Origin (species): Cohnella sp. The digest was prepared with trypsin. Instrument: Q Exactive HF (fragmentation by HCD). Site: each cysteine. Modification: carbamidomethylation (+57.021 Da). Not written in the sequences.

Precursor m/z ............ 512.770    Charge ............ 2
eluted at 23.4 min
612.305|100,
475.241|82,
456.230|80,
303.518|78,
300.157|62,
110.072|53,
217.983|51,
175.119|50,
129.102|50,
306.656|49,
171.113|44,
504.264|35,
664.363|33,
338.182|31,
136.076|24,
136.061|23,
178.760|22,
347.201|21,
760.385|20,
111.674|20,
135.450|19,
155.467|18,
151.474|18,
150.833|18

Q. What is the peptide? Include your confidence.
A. LGEIHHYR 0.99

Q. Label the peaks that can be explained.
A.
175.119	y1
338.182	y2
475.241	y3
612.305	y4
306.656	y4^2
456.230	y7^2
171.113	b2
300.157	b3
504.264	parent-NH3^2
110.072	imm(H)
136.076	imm(Y)

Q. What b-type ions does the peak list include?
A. b2 and b3.